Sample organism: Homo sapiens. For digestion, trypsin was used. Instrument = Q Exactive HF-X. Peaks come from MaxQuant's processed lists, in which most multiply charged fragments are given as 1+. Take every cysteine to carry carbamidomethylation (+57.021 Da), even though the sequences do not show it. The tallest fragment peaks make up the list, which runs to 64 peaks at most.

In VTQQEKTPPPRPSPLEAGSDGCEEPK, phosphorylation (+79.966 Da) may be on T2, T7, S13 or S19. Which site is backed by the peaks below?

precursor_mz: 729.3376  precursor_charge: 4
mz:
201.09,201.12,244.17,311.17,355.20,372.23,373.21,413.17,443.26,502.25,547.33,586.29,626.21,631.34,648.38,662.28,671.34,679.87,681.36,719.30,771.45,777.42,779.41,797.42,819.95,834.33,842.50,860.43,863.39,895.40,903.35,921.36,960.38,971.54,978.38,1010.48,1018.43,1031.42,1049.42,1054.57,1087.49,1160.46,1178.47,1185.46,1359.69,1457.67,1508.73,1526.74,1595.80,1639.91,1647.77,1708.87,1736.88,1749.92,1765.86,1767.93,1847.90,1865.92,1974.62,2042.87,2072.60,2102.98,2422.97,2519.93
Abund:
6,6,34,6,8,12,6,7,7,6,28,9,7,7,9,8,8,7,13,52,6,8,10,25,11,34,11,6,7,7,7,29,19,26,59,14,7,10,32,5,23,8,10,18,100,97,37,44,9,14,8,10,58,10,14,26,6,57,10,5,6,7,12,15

The modification resides on T7; written in full, VTQQEKT(ph)PPPRPSPLEAGSDGCEEPK. Looking at b2 at 201.12 and b5 at 586.29, the match is with T7, not with T2. Placement on T7 fits b7 at 895.40 and y19 2+ at 1010.48; placement on S13 does not. Judged by y9 at 978.38, b15 at 1736.88 and b16 at 1865.92, the fit is to T7 and not to S19.

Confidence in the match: firm, 98%
Marked peaks: 201.09 is internal EA, 201.12 is b2, 244.17 is y2, 311.17 is b3-H2O, 355.20 is y3-H2O, 373.21 is y3, 502.25 is y4, 586.29 is b5, 648.38 is internal PRPSPL, 662.28 is y5, 719.30 is y6, 797.42 is b7-H3PO4, 819.95 is b15-H3PO4 2+, 834.33 is y7, 860.43 is b15-NH3 2+, 895.40 is b7, 903.35 is y8-H2O, 921.36 is y8, 960.38 is y9-H2O, 978.38 is y9, 1010.48 is y19 2+, 1031.42 is y10-H2O, 1049.42 is y10, 1160.46 is y11-H2O, 1178.47 is y11, 1457.67 is precursor 2+, 1508.73 is b13-H2O, 1526.74 is b13, 1708.87 is a15, 1736.88 is b15, 1767.93 is b16-H3PO4, 1847.90 is b16-H2O, 1865.92 is b16, 2102.98 is y20-H3PO4